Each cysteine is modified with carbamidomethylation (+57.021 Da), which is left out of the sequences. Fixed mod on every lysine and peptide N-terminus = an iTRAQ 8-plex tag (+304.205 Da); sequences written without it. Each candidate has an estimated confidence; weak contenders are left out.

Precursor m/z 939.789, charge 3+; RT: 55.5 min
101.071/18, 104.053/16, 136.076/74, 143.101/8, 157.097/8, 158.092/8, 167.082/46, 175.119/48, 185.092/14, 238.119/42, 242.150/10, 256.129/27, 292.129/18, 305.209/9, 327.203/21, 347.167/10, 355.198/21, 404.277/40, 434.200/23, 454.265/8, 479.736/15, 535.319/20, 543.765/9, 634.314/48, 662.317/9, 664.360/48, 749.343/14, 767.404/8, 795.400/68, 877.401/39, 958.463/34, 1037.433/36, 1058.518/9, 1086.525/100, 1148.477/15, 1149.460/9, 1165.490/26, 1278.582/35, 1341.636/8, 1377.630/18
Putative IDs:
1) VMEMYQPSAVVLQCGADSLSGDR, 99%
Mods: only the fixed ones; Formula: C111[13C]7H193N32[15N]O40S3; Explained intensity: 91%; Bond coverage: 17 of 22; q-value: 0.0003; Measured neutral mass: 2816.345 Da; Order not shown by the fragments: P7-A9, G15-A16, S18-L19, G21-D22
Assignments:
| m/z | ion |
|---|---|
| 101.071 | immonium Q |
| 104.053 | immonium M |
| 136.076 | immonium Y |
| 157.097 | int(PS-CO) |
| 158.092 | y1-NH3 |
| 167.082 | int(PS-H2O) |
| 175.119 | y1 |
| 185.092 | int(PS) |
| 238.119 | int(PSA-H2O) |
| 242.150 | int(LQ) |
| 256.129 | int(PSA) |
| 292.129 | int(YQ) |
| 347.167 | y3 |
| 355.198 | int(PSAV) |
| 404.277 | b1 |
| 434.200 | y4 |
| 454.265 | int(PSAVV) |
| 535.319 | b2 |
| 634.314 | y6 |
| 664.360 | b3 |
| 749.343 | y7 |
| 767.404 | a4 |
| 795.400 | b4 |
| 877.401 | y9 |
| 958.463 | b5 |
| 1037.433 | y10 |
| 1086.525 | b6 |
| 1148.477 | y11-NH3 |
| 1165.490 | y11 |
| 1278.582 | y12 |
| 1341.636 | b9 |
| 1377.630 | y13 |

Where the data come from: Peptides were generated by digestion with trypsin. Data acquired on Q Exactive.